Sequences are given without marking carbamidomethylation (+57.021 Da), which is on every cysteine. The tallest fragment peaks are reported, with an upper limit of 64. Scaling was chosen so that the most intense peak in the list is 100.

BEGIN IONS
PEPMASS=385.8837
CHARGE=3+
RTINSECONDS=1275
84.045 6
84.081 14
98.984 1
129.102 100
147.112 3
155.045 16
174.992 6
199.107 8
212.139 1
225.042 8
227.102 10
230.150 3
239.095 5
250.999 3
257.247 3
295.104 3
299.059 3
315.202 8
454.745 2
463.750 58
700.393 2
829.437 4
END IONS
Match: TKPEQEKPAK (confidence 0.99)
PTMs: none
Calculated mass: 1154.6295 Da
Bonds covered: 5 of 9
Source protein: Cell division protein (PP_5090, Q88CU0)
Protein positions: 56-65
Assignments: 147.112 (y1 +K), 315.202 (y3 +PA), 700.393 (y6 +QEK), 829.437 (y7 +E), 463.750 (y8(2+) +P), 230.150 (b2 +TK), 129.102 (y1-H2O), 454.745 (y8-H2O(2+)), 212.139 (b2-H2O), 84.045 (immonium E-H2O), 84.081 (immonium K-NH3)

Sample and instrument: The origin of the sample is Pseudomonas putida KT2440. Recorded for this sample: strain: PaW85 (KT2440 isogenic); material: whole cells; genotype: truA deletion; medium: M9 glucose + casamino acids; time: mid-log phase. The protease used was trypsin. MS/MS acquired on LTQ Orbitrap XL.